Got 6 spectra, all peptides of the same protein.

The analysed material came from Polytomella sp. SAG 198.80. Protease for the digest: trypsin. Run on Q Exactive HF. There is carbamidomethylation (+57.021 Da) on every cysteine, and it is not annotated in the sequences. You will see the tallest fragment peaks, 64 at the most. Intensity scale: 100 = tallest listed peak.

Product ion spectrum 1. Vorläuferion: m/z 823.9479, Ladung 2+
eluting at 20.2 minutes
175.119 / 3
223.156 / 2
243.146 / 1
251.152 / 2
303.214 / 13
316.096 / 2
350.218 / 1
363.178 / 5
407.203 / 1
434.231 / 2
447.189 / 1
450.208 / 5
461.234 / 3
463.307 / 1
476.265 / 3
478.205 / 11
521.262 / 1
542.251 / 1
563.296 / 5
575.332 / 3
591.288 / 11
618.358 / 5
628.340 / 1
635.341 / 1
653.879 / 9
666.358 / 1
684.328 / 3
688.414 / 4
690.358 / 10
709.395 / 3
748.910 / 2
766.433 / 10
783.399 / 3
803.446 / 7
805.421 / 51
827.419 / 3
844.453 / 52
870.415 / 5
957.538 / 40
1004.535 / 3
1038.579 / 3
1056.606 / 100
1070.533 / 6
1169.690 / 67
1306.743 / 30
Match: DPQHIVLPESLDKR
Confidence in the match: near certain, 99%
Annotation: 175.119 is y1, 223.156 is int(HI-CO), 251.152 is int(HI), 303.214 is y2, 350.218 is int(HIV), 363.178 is int(PQH), 450.208 is a4, 463.307 is int(HIVL), 476.265 is int(PQHI), 478.205 is b4, 563.296 is a5, 575.332 is int(PQHIV), 591.288 is b5, 618.358 is y5, 653.879 is y11++, 688.414 is int(PQHIVL), 690.358 is b6, 709.395 is y12-NH3++, 766.433 is y13++, 803.446 is b7, 827.419 is y7-NH3, 844.453 is y7, 957.538 is y8, 1056.606 is y9, 1169.690 is y10, 1306.743 is y11

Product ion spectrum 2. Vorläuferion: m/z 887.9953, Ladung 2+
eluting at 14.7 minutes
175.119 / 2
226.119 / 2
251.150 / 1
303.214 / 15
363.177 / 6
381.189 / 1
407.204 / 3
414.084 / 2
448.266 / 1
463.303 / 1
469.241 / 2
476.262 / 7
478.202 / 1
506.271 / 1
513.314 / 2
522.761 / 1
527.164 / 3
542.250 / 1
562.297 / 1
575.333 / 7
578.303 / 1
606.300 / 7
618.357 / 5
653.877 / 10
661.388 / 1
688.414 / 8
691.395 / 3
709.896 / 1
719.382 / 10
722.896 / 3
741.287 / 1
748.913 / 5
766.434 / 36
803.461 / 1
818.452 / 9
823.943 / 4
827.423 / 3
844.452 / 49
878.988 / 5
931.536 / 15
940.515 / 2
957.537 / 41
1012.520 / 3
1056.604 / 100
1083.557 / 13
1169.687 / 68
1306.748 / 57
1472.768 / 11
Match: KDPQHIVLPESLDKR
Confidence in the match: near certain, 99%
Annotation: 175.119 is y1, 226.119 is b2-H2O, 251.150 is int(HI), 303.214 is y2, 363.177 is int(PQH), 463.303 is int(HIVL), 469.241 is b4, 476.262 is int(PQHI), 478.202 is int(DPQH), 513.314 is y4-H2O, 542.250 is int(PESLD), 575.333 is int(PQHIV), 578.303 is a5, 606.300 is b5, 618.357 is y5, 653.877 is y11++, 688.414 is int(PQHIVL), 719.382 is b6, 766.434 is y13++, 818.452 is b7, 823.943 is y14++, 827.423 is y7-NH3, 844.452 is y7, 878.988 is precursor-H2O++, 931.536 is b8, 940.515 is y8-NH3, 957.537 is y8, 1056.604 is y9, 1169.687 is y10, 1306.748 is y11, 1472.768 is b13

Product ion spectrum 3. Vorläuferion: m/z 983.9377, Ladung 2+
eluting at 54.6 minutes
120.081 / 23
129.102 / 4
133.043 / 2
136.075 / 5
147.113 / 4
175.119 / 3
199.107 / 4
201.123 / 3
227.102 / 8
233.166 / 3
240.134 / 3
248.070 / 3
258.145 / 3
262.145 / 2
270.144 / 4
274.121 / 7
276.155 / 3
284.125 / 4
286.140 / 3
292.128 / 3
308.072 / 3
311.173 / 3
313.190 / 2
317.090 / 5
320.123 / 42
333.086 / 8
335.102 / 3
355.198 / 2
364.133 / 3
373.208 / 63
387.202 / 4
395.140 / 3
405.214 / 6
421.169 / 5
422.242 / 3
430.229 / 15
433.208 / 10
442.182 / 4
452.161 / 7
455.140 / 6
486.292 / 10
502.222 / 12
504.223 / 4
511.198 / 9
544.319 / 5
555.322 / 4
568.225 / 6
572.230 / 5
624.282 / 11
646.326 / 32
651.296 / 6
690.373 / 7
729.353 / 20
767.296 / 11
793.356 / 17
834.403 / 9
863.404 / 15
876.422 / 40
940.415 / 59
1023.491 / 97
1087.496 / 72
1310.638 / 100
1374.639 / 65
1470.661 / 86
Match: GDFLCSSIFFM(+15.99)CLPEK
Confidence in the match: near certain, 99%
Annotation: 120.081 is immonium F, 129.102 is y1-H2O, 133.043 is immonium C(cam), 147.113 is y1, 199.107 is int(PE-CO), 201.123 is int(SI), 227.102 is int(PE), 248.070 is int(CS), 258.145 is y2-H2O, 274.121 is int(LC), 276.155 is y2, 292.128 is a3, 308.072 is int(M(+15.99)C), 317.090 is int(CSS-H2O), 320.123 is b3, 335.102 is int(CSS), 355.198 is y3-H2O, 373.208 is y3, 405.214 is a4, 433.208 is b4, 442.182 is int(FFM(+15.99)), 455.140 is int(FM(+15.99)C), 486.292 is y4, 568.225 is int(FM(+15.99)CL), 646.326 is y5, 767.296 is b7, 793.356 is y6, 876.422 is y7-CH4SO, 940.415 is y7, 1023.491 is y8-CH4SO, 1087.496 is y8, 1310.638 is y11-CH4SO, 1374.639 is y11

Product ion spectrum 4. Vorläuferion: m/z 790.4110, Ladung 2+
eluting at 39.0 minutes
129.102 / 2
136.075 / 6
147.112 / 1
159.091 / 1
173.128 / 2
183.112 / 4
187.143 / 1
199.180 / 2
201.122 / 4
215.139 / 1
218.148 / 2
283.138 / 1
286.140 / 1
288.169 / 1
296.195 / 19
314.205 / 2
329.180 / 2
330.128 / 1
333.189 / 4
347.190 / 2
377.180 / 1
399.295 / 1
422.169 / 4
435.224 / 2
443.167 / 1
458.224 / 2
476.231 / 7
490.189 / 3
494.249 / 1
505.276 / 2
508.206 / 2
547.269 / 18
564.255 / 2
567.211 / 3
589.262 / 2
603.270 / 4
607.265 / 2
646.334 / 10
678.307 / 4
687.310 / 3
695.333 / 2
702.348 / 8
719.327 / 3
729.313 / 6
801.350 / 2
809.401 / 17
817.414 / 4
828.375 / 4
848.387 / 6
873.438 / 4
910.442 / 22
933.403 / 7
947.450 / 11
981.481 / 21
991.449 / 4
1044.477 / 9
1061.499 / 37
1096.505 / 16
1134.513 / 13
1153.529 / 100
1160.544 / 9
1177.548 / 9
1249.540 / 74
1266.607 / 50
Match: VTLLGDATYVAEEAK
Confidence in the match: near certain, 99%
Annotation: 129.102 is y1-H2O, 136.075 is immonium Y, 147.112 is y1, 173.128 is a2, 183.112 is b2-H2O, 187.143 is int(TL-CO), 201.122 is b2, 215.139 is int(TL), 218.148 is y2, 286.140 is int(LGD), 296.195 is b3-H2O, 314.205 is b3, 329.180 is y3-H2O, 330.128 is int(AEE), 347.190 is y3, 458.224 is y4-H2O, 476.231 is y4, 547.269 is y5, 646.334 is y6, 809.401 is y7, 910.442 is y8, 981.481 is y9, 1096.505 is y10, 1153.529 is y11, 1266.607 is y12

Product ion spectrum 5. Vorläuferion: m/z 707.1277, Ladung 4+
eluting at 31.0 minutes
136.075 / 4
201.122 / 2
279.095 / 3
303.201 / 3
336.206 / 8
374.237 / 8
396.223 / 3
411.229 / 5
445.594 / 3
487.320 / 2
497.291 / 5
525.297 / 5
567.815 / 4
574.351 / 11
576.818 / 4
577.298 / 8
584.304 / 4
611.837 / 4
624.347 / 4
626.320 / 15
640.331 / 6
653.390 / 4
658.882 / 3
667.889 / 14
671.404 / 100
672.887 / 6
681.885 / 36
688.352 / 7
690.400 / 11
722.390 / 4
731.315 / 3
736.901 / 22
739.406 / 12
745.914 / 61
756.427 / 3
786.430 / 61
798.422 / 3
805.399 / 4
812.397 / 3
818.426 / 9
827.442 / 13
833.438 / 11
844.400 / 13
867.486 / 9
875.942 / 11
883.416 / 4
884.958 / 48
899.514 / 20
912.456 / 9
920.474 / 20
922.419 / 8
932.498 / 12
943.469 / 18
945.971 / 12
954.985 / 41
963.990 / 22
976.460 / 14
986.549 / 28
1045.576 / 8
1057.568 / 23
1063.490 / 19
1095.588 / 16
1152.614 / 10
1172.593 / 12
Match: EKRPDIKVEGPLQYDASIDPSIAGVK
Confidence in the match: near certain, 98%
Annotation: 136.075 is immonium Y, 201.122 is int(SI), 279.095 is int(YD), 303.201 is y3, 336.206 is y7++, 374.237 is y4, 396.223 is int(GPLQ), 487.320 is y5, 525.297 is int(PSIAGV), 567.815 is b10-H2O++, 574.351 is y6, 576.818 is b10++, 626.320 is b5, 653.390 is y7-H2O, 671.404 is y7, 681.885 is b12++, 739.406 is b6, 745.914 is b13++, 786.430 is y8, 827.442 is b14++, 884.958 is b15++, 899.514 is y9, 920.474 is b16++, 954.985 is b17-H2O++, 963.990 is b17++, 986.549 is y10

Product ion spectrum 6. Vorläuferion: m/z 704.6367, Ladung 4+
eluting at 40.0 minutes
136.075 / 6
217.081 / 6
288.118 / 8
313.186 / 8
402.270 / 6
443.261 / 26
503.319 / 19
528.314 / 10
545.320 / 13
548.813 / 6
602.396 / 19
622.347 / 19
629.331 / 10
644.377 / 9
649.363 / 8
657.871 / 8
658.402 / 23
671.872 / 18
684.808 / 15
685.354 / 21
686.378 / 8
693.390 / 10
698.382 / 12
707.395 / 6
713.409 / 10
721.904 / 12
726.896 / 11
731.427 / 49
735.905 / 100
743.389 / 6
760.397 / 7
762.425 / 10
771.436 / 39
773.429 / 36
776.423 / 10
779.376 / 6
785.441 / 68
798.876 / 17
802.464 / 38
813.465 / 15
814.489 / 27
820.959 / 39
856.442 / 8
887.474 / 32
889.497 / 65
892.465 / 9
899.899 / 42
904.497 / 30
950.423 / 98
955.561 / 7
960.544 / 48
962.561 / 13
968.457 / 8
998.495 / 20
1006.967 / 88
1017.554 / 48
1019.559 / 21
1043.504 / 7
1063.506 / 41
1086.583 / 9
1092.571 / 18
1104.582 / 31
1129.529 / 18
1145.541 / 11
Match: RQLFLDNKVEVAGVAASGASAEVTAALK
Confidence in the match: near certain, 99%
Annotation: 288.118 is int(SAE), 402.270 is y4, 503.319 is y5, 545.320 is b4, 548.813 is b9-H2O++, 622.347 is b10++, 658.402 is b5, 671.872 is b11++, 698.382 is b12-H2O++, 707.395 is b12++, 713.409 is y7-H2O, 726.896 is b13-H2O++, 731.427 is y7, 735.905 is b13++, 773.429 is b6, 776.423 is b14-H2O++, 785.441 is b14++, 802.464 is y8, 820.959 is b15++, 887.474 is b7, 889.497 is y9, 892.465 is y20-NH3++, 960.544 is y10, 1017.554 is y11, 1086.583 is y12-H2O, 1104.582 is y12

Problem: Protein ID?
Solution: Phosphate acetyltransferase (PPAR00522_LOCUS16379, A0A7S0VCB8, Polytomella parva).

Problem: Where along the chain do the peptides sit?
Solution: RQLFLDNKVEVAGVAASGASAEVTAALK (172-199), KDPQHIVLPESLDKR (265-279), DPQHIVLPESLDKR (266-279), VTLLGDATYVAEEAK (295-309), GDFLCSSIFFMCLPEK (397-412), EKRPDIKVEGPLQYDASIDPSIAGVK (478-503).

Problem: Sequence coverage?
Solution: The sequence coverage is 100 of 583 residues, equal to 17%.